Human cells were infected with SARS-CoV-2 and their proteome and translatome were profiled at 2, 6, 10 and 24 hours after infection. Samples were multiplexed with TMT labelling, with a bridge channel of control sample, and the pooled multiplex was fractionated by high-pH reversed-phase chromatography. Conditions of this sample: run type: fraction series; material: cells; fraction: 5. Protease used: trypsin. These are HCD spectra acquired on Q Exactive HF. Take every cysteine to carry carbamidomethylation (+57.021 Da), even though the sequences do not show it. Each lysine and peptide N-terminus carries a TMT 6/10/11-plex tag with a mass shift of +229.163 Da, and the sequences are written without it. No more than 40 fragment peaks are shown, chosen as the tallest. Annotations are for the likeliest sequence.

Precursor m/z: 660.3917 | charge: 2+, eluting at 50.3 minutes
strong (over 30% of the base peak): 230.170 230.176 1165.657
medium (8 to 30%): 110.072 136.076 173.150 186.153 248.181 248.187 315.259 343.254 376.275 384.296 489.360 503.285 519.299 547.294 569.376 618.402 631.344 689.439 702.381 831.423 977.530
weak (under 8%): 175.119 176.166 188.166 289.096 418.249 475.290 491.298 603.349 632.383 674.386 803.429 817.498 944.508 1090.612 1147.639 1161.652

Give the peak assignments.
intact tag 230.170, a(1) 315.259, b(1) 343.254, y(1) 376.275, a(2) 475.290, y(2) 489.360, b(2) 503.285, a(3) 603.349, y(3) 618.402, b(3) 631.344, a(4) 674.386, y(4) 689.439, b(4) 702.381, a(5) 803.429, y(5) 817.498, b(5) 831.423, b(6) 944.508, y(6) 977.530

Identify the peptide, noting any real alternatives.
LCQAELK
How sure: near certain
Runners-up: n/a

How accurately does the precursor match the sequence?
Since the calculated m/z is 660.3915, the error works out to +0.3 ppm.

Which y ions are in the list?
y1, y2, y3, y4, y5 and y6.

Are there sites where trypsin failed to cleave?
No site was missed.